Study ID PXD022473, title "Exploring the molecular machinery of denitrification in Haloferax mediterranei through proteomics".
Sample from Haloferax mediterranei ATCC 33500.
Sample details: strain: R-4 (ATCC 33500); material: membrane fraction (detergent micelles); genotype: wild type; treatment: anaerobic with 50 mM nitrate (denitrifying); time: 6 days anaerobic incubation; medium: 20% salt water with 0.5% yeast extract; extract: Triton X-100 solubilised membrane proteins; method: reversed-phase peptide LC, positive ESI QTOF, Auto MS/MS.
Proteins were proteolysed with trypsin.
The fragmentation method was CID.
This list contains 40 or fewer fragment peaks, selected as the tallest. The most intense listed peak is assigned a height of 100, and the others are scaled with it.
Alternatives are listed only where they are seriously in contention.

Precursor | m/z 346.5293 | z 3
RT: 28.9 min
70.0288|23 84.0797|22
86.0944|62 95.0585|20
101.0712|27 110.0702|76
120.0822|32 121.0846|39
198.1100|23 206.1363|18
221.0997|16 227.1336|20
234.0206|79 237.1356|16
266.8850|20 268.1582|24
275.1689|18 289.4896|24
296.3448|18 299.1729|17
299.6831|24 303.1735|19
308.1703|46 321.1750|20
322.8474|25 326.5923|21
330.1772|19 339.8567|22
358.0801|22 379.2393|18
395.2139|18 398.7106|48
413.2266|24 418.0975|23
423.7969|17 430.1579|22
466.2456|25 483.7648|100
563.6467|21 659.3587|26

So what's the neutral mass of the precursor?
1036.566 Da, obtained as 3 × (m/z − 1.00728).

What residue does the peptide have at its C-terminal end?
It is arginine (R).

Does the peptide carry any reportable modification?
No modifications to list.

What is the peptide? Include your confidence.
AGLHVFTHR
Est. probability: 90%

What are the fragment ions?
86.0944 -> imm. L/I, 101.0712 -> a2, 110.0702 -> imm. H, 120.0822 -> imm. F, 198.1100 -> y3-H2O++, 308.1703 -> int GLH, 321.1750 -> y5-H2O++, 322.8474 -> y8+++, 395.2139 -> y3-H2O, 398.7106 -> y6++, 413.2266 -> y3, 483.7648 -> y8++, 659.3587 -> y5